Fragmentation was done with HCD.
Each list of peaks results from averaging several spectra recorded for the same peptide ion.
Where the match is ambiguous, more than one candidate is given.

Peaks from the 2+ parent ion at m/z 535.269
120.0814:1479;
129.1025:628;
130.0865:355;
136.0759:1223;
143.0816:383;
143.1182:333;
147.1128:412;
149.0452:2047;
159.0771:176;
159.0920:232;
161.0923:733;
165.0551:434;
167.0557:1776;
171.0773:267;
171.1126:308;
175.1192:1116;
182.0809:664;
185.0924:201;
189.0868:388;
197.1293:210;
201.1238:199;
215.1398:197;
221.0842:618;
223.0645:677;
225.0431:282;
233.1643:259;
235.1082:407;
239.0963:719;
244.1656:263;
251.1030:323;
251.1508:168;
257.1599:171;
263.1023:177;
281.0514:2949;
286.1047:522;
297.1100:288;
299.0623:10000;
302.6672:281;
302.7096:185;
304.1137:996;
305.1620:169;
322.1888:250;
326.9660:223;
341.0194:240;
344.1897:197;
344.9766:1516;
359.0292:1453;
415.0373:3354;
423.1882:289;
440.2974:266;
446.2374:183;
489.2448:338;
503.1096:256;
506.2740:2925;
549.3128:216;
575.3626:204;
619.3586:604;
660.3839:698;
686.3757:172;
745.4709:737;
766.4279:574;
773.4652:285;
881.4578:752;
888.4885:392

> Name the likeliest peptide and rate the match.
TSDFIPSFR (very strong, 99%)

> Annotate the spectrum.
120.0814 imm. F
161.0923 a2
171.0773 b2-H2O
175.1192 y1
189.0868 b2
286.1047 b3-H2O
304.1137 b3
305.1620 y2-NH3
322.1888 y2
489.2448 y4-NH3
506.2740 y4
619.3586 y5
766.4279 y6
881.4578 y7

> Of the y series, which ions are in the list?
y1, y2, y4, y5, y6 and y7.

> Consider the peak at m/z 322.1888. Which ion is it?
The identity of the m/z 322.1888 peak is y2: the last 2 residues (FR), charge 1+.